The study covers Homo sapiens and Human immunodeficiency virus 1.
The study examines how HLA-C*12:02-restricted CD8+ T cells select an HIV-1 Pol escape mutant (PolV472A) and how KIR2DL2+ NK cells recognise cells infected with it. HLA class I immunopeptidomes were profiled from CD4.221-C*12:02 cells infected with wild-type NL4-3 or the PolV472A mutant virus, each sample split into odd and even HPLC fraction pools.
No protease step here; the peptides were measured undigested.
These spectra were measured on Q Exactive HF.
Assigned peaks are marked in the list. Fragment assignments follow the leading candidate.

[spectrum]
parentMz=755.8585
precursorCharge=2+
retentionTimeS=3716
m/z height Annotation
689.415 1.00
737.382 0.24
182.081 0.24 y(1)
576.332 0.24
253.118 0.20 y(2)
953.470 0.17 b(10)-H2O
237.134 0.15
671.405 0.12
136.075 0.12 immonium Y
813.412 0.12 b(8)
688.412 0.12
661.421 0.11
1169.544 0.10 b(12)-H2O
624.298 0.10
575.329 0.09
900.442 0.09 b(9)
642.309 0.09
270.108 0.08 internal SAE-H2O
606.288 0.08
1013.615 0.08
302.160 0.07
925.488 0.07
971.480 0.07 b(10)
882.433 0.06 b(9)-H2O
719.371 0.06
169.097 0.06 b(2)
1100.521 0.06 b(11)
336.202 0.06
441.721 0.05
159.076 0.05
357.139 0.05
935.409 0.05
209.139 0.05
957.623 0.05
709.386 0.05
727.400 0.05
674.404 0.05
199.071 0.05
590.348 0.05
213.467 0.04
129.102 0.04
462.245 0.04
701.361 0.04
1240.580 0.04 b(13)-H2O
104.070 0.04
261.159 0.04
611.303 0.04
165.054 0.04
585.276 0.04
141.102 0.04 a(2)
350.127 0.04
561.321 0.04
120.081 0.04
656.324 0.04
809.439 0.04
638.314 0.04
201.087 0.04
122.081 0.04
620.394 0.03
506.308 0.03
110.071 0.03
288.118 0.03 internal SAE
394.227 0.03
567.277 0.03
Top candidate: APPPYSSISAESAAY (prob. 99%)
Monoisotopic mass: 1509.6987 Da; Intensity explained: 27%; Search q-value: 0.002; Protein: NEDD4 family-interacting protein 1 (NDFIP1, Q9BT67); Residues: 38-52; Residues the ladder does not order: A1-P2, P3-I8, S12-A13